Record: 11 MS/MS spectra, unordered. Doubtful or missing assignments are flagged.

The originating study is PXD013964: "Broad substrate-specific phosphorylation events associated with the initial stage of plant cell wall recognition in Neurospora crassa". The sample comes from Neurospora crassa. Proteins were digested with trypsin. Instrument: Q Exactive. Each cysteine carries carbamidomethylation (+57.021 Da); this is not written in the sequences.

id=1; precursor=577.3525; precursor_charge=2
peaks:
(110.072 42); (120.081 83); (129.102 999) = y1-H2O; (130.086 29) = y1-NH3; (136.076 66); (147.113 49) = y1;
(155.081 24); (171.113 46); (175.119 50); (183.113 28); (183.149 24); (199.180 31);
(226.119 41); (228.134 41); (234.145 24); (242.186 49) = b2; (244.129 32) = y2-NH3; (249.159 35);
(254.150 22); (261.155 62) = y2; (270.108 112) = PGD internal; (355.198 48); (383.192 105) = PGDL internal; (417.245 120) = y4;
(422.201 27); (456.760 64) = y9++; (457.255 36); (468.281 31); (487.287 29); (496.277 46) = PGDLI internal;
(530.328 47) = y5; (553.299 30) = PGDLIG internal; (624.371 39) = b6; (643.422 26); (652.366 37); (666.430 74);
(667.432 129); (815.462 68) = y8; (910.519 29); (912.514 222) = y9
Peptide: LKPGDLIGVNK (prob. 99%)
Theoretical neutral mass: 1152.6867 Da; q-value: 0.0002; From protein: 26S proteasome regulatory subunit 6A (rpt-5, Q7RZ60); Species: Neurospora crassa; Neutral mass: 1152.690 Da

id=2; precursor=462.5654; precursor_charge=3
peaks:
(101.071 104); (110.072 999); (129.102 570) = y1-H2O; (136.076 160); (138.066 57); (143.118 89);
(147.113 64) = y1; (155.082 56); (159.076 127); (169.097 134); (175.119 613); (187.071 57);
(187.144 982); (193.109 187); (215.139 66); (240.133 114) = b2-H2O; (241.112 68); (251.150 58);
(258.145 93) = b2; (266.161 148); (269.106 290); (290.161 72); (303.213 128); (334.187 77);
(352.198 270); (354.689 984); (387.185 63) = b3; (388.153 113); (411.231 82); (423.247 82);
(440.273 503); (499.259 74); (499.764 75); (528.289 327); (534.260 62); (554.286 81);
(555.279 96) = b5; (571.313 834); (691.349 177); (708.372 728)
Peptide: KEEPAVANAAEEK (prob. 90%)
Theoretical neutral mass: 1384.6834 Da; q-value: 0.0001; From protein: PWWP domain-containing protein (crf4-3, Q7SH45); Species: Neurospora crassa; Neutral mass: 1384.674 Da

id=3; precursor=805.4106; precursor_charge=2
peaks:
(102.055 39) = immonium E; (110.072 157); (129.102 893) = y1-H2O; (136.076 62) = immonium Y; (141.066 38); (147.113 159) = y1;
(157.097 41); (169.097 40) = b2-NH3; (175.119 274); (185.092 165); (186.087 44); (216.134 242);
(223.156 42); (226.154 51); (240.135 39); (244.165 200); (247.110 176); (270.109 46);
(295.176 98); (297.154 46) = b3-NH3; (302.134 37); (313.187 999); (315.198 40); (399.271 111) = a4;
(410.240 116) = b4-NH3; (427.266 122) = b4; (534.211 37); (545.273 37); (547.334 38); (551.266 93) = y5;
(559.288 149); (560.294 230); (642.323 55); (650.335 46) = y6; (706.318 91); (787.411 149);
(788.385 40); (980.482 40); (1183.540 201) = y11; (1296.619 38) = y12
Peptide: KGQLPDSAYVSSTEK (prob. 90%)
Theoretical neutral mass: 1608.7995 Da; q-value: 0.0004; From protein: Mitochondrial import inner membrane translocase subunit tim50 (tim50, Q874C1); Species: Neurospora crassa; Neutral mass: 1608.807 Da

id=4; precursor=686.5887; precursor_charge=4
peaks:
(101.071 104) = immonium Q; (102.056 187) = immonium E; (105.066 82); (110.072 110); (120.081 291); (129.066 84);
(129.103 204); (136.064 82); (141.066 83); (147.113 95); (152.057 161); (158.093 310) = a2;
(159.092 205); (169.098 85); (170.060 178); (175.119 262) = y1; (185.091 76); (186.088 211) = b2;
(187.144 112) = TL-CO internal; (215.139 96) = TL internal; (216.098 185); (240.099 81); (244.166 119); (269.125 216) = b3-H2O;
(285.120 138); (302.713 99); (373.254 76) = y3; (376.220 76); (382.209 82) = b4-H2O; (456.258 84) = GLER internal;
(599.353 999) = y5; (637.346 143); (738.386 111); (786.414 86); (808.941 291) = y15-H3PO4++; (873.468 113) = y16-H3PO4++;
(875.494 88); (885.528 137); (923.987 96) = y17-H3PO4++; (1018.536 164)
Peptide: NATLAAEQTEGLERPPS(ph)AIDPEVVR (prob. 90%)
Theoretical neutral mass: 2742.3226 Da; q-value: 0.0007; From protein: Bud site selection protein 7 (NCU04511, Q7RY52); Species: Neurospora crassa; Neutral mass: 2742.326 Da

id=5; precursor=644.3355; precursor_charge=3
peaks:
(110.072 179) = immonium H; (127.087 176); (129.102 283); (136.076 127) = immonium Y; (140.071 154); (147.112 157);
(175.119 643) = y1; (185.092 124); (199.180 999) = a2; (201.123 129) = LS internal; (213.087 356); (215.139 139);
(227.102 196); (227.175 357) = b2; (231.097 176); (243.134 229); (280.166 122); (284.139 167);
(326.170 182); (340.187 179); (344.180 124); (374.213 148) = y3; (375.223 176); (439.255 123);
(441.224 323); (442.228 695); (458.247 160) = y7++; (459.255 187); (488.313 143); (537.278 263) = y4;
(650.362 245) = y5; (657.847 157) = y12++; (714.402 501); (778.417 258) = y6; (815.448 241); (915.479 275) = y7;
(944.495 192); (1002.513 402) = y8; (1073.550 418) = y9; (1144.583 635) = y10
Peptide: ILSSTDGIAASHQLYAQR (prob. 99%)
Theoretical neutral mass: 1929.9908 Da; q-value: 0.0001; From protein: MHD domain-containing protein (NCU04427, Q7RZ47); Species: Neurospora crassa; Neutral mass: 1929.985 Da

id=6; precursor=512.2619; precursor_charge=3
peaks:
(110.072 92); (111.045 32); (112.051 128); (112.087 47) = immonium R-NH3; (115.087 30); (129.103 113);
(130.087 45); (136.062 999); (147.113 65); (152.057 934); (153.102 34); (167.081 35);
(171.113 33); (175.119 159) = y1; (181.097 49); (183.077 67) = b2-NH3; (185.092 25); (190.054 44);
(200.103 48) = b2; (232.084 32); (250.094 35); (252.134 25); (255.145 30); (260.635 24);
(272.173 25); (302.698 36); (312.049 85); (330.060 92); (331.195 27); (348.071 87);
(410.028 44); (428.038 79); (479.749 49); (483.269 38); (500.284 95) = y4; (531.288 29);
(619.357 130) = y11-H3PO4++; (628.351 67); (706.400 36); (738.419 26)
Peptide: AQSSVRPKT(ph)PVER (prob. 65%) or AQS(ph)SVRPKTPVER (prob. 20%) or AQSS(ph)VRPKTPVER (prob. 10%)
The fragments leave the site open.
From protein: Cytokinesis inhibitor byr4 (NCU01584, V5IR46); Species: Neurospora crassa; Neutral mass: 1533.764 Da

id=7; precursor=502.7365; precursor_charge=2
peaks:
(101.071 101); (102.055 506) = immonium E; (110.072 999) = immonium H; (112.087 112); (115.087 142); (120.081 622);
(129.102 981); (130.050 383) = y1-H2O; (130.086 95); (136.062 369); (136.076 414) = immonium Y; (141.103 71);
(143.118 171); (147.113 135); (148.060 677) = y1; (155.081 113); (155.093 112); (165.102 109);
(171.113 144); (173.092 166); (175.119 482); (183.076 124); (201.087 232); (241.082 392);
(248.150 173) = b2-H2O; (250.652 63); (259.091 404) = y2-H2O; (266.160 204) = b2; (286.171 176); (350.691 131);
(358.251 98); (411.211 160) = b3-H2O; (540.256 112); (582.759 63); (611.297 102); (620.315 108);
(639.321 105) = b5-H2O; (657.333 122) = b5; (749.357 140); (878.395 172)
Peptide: HKYVEAEE (prob. 90%)
Theoretical neutral mass: 1003.4611 Da; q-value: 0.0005; From protein: Cytochrome b-c1 complex subunit 9, mitochondrial (qcr9, Q7SGT7); Species: Neurospora crassa; Neutral mass: 1003.458 Da

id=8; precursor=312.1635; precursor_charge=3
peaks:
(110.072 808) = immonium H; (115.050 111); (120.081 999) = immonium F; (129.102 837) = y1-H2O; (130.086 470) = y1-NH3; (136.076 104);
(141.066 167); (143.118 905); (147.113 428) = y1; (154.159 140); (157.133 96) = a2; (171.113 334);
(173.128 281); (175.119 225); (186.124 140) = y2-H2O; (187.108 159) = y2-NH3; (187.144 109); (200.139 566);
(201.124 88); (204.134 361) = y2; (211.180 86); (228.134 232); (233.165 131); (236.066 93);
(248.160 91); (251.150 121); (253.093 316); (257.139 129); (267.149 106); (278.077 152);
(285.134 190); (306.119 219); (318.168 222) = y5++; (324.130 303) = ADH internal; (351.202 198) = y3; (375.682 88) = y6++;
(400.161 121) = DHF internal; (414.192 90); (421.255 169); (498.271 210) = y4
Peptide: LADHFFGK (prob. 99%)
Theoretical neutral mass: 933.4709 Da; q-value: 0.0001; From protein: U1 snRNP splicing complex subunit (NCU05645, Q7S615); Species: Neurospora crassa; Neutral mass: 933.469 Da

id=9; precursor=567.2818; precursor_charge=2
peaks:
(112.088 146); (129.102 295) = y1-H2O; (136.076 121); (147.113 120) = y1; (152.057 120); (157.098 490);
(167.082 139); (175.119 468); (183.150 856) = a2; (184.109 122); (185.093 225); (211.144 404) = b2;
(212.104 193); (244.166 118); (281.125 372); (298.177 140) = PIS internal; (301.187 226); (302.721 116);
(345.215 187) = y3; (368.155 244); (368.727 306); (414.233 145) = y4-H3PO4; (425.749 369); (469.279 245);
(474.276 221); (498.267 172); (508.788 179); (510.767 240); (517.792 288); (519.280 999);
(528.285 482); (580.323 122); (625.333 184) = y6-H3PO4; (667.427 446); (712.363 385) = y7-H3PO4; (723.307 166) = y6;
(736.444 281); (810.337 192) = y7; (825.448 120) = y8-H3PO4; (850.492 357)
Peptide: IPISPNS(ph)PTK (prob. 95%)
Theoretical neutral mass: 1132.5529 Da; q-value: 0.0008; From protein: BUD3 (bud3, Q7S8N5); Species: Neurospora crassa; Neutral mass: 1132.549 Da

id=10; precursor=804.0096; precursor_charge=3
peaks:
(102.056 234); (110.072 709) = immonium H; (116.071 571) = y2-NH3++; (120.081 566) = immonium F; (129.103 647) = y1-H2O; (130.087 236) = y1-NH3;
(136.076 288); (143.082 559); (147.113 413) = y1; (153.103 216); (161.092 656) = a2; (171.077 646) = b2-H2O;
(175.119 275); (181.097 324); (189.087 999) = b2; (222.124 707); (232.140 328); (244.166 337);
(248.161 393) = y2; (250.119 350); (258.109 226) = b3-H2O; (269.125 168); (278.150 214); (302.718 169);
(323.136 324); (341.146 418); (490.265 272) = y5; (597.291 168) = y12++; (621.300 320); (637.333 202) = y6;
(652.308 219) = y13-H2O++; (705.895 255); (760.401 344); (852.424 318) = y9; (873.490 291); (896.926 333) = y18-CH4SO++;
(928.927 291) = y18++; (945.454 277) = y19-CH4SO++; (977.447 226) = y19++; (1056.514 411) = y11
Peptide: STST(ph)PPSM(ox)FGQHGFGSAFGNATK (prob. 30%) or STS(ph)TPPSM(ox)FGQHGFGSAFGNATK (prob. 30%) or S(ph)TSTPPSM(ox)FGQHGFGSAFGNATK (prob. 20%) or ST(ph)STPPSM(ox)FGQHGFGSAFGNATK (prob. 5%)
The fragments leave the site open.
From protein: General negative regulator of transcription subunit 4 (NCU04073, Q7RZE6); Species: Neurospora crassa; Neutral mass: 2409.007 Da

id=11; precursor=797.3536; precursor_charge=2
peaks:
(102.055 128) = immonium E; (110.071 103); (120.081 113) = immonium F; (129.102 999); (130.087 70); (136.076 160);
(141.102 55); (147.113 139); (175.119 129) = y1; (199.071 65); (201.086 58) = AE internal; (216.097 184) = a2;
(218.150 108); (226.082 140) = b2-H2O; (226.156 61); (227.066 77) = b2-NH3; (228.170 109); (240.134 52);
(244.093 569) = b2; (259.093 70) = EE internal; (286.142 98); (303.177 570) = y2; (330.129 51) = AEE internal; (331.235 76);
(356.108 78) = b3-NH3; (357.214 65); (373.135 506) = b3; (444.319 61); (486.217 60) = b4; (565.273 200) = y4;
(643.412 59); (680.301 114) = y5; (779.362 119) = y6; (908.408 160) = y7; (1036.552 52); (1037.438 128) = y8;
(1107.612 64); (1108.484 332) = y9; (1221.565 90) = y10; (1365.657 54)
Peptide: NEEIAEEVDFDQR (prob. 99%)
Theoretical neutral mass: 1592.6954 Da; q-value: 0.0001; From protein: Multifunctional protein pyr-3 (pyr-3, Q7S8A6); Species: Neurospora crassa; Neutral mass: 1592.693 Da